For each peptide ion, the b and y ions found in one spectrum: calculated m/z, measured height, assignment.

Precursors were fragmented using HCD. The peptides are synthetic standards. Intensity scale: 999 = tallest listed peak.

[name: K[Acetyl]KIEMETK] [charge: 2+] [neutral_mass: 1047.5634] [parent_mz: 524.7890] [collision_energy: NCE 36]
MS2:
147.113|490 <y1>
248.160|999 <y2>
299.208|579 <b2>
336.691|20 <b5++>
377.203|130 <y3>
401.212|20 <b6++>
412.292|290 <b3>
439.736|70 <y7++>
451.736|20 <b7++>
508.244|380 <y4>
541.334|130 <b4>
637.286|350 <y5>
672.375|130 <b5>
750.370|869 <y6>
801.417|150 <b6>
878.465|320 <y7>
902.465|40 <b7>

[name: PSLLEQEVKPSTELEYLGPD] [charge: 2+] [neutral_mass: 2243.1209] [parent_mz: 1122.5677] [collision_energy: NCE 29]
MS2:
185.092|60 <b2>
231.098|999 <y2>
288.119|709 <y3>
298.176|200 <b3>
401.203|260 <y4>
411.260|90 <b4>
540.303|160 <b5>
564.266|140 <y5>
668.361|140 <b6>
719.875|50 <b13++>
776.417|90 <b14++>
797.404|320 <b7>
840.938|380 <b15++>
896.472|649 <b8>
922.470|350 <b16++>
979.012|80 <b17++>
1007.523|50 <b18++>
1024.567|250 <b9>
1220.568|110 <y11>
1348.663|70 <y12>
1438.742|70 <b13>
1576.774|50 <y14>
1680.869|50 <b15>

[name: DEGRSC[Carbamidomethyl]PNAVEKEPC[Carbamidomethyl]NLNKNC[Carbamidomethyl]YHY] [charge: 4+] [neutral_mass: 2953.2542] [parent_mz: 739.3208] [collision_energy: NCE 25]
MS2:
458.683|500 <b8++>
494.201|999 <b9++>
705.262|250 <b6>
736.825|250 <b13++>
741.816|749 <y11++>
870.385|500 <y13++>
934.906|749 <y14++>
984.441|500 <y15++>

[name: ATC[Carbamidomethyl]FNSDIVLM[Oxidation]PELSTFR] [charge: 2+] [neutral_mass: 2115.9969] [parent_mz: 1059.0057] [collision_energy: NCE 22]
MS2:
175.119|20 <y1>
333.123|40 <b3>
423.235|40 <y3>
480.191|20 <b4>
510.267|90 <y4>
594.234|20 <b5>
623.351|20 <y5>
681.266|30 <b6>
752.394|10 <y6>
796.293|80 <b7>
849.446|999 <y7>
892.948|20 <y15++>
909.377|130 <b8>
972.963|60 <y16++>
996.482|360 <y8>
1008.445|140 <b9>
1109.566|390 <y9>
1121.530|140 <b10>
1208.634|360 <y10>
1268.565|320 <b11>
1321.718|100 <y11>
1436.745|110 <y12>
1523.777|90 <y13>
1607.744|30 <b14>
1637.820|80 <y14>
1784.889|30 <y15>

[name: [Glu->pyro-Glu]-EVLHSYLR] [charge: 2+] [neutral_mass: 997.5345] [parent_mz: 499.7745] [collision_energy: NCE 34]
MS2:
175.119|220 <y1>
211.108|20 <b2>
288.203|80 <y2>
338.182|989 <y5++>
394.724|170 <y6++>
444.259|10 <y7++>
451.266|200 <y3>
461.251|180 <b4>
538.298|999 <y4>
548.283|90 <b5>
675.357|310 <y5>
711.346|30 <b6>
788.441|40 <y6>
824.430|20 <b7>

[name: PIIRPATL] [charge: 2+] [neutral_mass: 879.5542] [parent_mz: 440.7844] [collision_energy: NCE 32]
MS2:
132.102|110 <y1>
211.144|140 <b2>
233.150|50 <y2>
240.668|10 <b4++>
324.713|30 <b6++>
401.239|70 <y4>
480.329|40 <b4>
557.341|180 <y5>
648.419|90 <b6>
670.425|999 <y6>
749.467|70 <b7>
783.509|569 <y7>

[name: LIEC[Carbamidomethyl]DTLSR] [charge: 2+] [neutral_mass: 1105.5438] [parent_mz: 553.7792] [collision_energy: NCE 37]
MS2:
175.119|100 <y1>
227.175|150 <b2>
262.151|110 <y2>
375.235|70 <y3>
376.174|20 <y6++>
476.283|340 <y4>
591.310|200 <y5>
751.340|390 <y6>
880.383|999 <y7>
993.467|130 <y8>